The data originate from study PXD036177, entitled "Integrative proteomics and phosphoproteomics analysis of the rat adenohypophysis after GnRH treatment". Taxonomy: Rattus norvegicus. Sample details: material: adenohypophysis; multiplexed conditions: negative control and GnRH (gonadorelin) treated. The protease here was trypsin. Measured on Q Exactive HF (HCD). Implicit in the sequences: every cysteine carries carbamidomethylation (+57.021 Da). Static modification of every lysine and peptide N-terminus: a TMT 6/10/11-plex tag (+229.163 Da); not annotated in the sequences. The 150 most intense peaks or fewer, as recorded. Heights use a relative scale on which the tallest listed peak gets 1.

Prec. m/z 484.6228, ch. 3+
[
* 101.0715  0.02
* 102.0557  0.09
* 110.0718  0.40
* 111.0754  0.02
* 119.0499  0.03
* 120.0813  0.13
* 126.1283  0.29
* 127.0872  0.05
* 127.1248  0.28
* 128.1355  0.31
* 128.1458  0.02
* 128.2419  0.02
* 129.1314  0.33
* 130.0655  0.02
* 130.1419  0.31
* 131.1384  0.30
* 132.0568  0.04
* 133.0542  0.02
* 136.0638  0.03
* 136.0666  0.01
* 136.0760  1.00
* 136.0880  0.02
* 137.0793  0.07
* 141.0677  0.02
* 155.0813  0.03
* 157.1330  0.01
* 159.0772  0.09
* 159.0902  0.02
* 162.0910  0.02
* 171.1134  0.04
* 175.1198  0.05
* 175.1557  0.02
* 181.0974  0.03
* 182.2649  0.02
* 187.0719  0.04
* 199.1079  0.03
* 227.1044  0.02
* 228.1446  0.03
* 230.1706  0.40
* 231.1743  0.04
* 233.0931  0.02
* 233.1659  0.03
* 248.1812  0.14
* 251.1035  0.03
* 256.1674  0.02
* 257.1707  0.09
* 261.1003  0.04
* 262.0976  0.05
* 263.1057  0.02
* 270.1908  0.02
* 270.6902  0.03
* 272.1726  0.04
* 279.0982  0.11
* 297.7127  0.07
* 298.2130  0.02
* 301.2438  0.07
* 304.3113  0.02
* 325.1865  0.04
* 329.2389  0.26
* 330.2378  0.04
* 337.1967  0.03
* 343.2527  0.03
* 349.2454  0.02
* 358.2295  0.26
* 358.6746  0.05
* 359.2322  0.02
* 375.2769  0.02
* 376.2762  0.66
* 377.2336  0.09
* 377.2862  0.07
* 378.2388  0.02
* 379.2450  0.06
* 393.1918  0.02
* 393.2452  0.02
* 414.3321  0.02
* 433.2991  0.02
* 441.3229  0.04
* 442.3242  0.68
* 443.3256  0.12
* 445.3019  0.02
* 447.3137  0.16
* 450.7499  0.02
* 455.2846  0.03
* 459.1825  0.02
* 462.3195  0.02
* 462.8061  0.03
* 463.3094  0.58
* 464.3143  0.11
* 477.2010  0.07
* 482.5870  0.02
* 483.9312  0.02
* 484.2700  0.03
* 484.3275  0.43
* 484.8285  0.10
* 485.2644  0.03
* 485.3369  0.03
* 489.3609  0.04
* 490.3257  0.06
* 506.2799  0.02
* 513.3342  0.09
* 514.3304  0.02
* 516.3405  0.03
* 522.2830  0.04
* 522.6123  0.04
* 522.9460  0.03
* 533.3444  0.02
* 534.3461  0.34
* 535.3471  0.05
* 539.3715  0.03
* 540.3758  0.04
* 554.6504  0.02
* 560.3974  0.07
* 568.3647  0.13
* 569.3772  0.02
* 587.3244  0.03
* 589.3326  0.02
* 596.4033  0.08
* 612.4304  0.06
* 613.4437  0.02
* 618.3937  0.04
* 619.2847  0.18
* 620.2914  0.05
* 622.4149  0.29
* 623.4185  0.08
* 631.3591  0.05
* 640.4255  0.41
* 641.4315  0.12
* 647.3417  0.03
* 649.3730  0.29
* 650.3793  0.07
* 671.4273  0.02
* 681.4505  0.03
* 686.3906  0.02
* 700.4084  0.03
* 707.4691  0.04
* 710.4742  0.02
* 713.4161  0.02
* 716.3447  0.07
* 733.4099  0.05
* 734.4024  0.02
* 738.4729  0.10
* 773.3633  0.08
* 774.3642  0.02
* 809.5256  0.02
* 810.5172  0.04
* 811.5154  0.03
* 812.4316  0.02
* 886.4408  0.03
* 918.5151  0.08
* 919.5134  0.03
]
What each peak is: 126.1283 reporter, 127.1248 reporter, 128.1355 reporter, 129.1314 reporter, 130.1419 reporter, 131.1384 reporter, 136.0760 immonium Y, 137.0793 immonium Y isotope, 141.0677 internal-AS-H2O, 159.0772 internal-AS, 171.1134 internal-PT-CO, 181.0974 internal-PT-H2O, 187.0719 internal-DA, 199.1079 internal-PT, 230.1706 whole tag, 231.1743 whole tag isotope, 251.1035 internal-YD-CO, 279.0982 internal-YD, 301.2438 a1+, 325.1865 y4++, 329.2389 b1+, 376.2762 y1+, 414.3321 a2+, 442.3242 b2+, 443.3256 b2+ isotope, 445.3019 y2-H2O+, 463.3094 y2+, 464.3143 y2+ isotope, 477.2010 internal-PTYD, 516.3405 y3-H2O+, 534.3461 y3+, 535.3471 y3+ isotope, 539.3715 b3+, 612.4304 a4+, 622.4149 b4-H2O+, 623.4185 b4-H2O+ isotope, 631.3591 y4-H2O+, 640.4255 b4+, 641.4315 b4+ isotope, 649.3730 y4+, 650.3793 y4+ isotope, 812.4316 y5+, 918.5151 b6+, 919.5134 b6+ isotope
Ranked matches:
1. VLPTYDASK (prob. 99%)
Modified residues: only the fixed ones | Elemental formula: C61[13C]8H112N12[15N]2O19 | Error: +2.0 ppm | Explained intensity: 61% | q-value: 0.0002 | Observed mass: 1450.847 Da | Stretches of unproven order: none